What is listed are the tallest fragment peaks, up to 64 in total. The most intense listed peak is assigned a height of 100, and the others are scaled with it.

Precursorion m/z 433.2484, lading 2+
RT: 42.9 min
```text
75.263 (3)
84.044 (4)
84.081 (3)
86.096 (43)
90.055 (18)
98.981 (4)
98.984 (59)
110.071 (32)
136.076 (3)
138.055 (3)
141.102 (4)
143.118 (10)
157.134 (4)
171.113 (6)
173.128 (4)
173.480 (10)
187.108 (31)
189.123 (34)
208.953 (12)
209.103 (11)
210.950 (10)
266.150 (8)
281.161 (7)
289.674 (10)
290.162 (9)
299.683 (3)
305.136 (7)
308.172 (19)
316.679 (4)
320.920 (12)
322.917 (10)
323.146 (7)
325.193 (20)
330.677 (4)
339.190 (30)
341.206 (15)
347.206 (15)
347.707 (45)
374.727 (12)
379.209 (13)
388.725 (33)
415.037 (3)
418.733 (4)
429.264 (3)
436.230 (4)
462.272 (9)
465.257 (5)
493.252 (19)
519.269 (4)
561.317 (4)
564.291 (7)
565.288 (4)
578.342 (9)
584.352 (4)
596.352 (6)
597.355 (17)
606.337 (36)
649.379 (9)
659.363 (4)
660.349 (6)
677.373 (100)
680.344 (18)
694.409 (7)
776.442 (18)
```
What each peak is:
90.06	y1 +A
189.12	y2 +V
171.11	b2 +GL
308.17	b3 +H
379.21	b4 +A
493.25	b5 +N
606.34	b6 +I
677.37	b7 +A
339.19	b7^2
776.44	b8 +V
388.73	b8^2
290.16	b3-H2O
659.36	b7-H2O
660.35	b7-NH3
330.68	b7-NH3^2
143.12	a2
465.26	a5
578.34	a6
649.38	a7
209.10	HA internal
323.15	HAN internal
436.23	LHAN internal
86.10	imm(L/I)
110.07	imm(H)
Top hit: GLHANIAVA
Probability correct: 0.99
Mods: none
Elemental formula: C38H64N12O11
Precursor error: +0.6 ppm
Share of listed intensity explained: 54%
Backbone bonds with an ion: 7 of 8
From protein: Ferroptosis suppressor protein 1 (AIFM2, Q9BRQ8)
Location: 299-307
Observed mass: 864.482 Da

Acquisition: Sampled organism(s): Homo sapiens. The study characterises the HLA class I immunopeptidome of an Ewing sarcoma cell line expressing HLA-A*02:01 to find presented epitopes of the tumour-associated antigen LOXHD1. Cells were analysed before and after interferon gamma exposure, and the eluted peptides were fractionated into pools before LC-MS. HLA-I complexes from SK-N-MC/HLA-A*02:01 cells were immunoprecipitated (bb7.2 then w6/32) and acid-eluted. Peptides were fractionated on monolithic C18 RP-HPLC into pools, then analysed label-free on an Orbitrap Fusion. The sample: run type: fraction series; strain: SK-N-MC expressing HLA-A*02:01; material: cells; health: Ewing sarcoma; treatment: interferon gamma; dose: 100 IU/mL; time: 24 h; extract: HLA class I peptides (bb7.2 immunoprecipitation); fraction: 5. Enzyme field: none; sample not digested. The peptide ions were fragmented by HCD; the mass spectrometer was Orbitrap Fusion.